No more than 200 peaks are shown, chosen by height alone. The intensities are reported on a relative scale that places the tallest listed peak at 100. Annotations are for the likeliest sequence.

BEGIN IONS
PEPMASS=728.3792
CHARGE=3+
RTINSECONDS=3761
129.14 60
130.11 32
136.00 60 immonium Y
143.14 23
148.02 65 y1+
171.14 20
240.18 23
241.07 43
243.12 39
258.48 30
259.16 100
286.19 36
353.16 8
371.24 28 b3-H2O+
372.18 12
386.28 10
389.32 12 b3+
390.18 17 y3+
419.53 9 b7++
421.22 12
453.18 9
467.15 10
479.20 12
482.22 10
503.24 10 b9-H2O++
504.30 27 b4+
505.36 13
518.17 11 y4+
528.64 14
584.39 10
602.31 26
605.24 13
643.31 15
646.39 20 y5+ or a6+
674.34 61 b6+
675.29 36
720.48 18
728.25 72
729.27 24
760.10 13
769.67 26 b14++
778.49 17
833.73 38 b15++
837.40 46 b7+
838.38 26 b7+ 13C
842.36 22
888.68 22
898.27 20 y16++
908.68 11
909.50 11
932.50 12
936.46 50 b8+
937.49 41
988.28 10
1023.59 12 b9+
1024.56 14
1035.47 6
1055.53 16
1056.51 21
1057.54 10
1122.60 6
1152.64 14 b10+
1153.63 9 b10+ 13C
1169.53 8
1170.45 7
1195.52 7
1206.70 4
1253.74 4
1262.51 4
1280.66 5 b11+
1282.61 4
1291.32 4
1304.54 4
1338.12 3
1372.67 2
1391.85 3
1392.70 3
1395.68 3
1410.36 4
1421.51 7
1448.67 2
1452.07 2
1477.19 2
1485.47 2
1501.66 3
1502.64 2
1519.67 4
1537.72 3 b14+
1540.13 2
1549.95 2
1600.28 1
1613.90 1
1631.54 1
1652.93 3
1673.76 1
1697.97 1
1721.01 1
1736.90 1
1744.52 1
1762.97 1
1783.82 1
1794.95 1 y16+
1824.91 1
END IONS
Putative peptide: KFLDGIYVSEKGTVQQLEE (0.99)
PTMs: none; Formula: C98H155N23O33; Precursor error: +0.0 ppm; Matched intensity: 35%; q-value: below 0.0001; Neutral mass: 2182.116 Da

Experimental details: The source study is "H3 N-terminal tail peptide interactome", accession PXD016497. The specimen is from Xenopus laevis. Conditions of this sample: material: egg extract; extract: biotinylated H3.3 N-terminal tail peptide pull-down, streptavidin beads. Proteins were proteolysed with trypsin. Instrument and fragmentation method: Orbitrap Fusion, HCD. MS2 resolution: low (0.5 m/z tolerance).